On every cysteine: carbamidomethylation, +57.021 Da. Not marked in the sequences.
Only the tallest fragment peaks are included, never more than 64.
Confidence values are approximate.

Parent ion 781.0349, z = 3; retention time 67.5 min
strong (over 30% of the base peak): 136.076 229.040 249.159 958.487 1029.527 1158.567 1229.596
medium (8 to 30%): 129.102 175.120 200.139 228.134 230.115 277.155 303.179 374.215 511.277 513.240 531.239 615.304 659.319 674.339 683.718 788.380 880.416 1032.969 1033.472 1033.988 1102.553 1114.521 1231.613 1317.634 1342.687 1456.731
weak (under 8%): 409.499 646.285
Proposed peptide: LYSSMSDTNLAEAGLNYHAQR
Chance of being right: 99%
Calculated mass: 2340.0805 Da
Intensity explained: 81%
Fragment ions: 175.12: y1, 303.18: y2, 374.22: y3, 511.28: y4, 674.34: y5, 788.38: y6, 958.49: y8, 1029.53: y9, 1158.57: y10, 1229.60: y11, 615.30: y11²⁺, 1342.69: y12, 1456.73: y13, 880.42: y16²⁺, 1032.97: y19²⁺, 1114.52: y20²⁺, 277.16: b2, 249.16: a2, 200.14: internal NL-CO, 228.13: internal NL, 136.08: Y immonium, 1033.47: y19²⁺ M+1

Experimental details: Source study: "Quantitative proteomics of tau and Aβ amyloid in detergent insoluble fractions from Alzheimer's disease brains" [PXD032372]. Sample organism: Homo sapiens. Sample details: material: frontal cortex; clinical group: Alzheimer's disease. The protease used was trypsin. Spectra from Orbitrap Eclipse, fragmentation method HCD.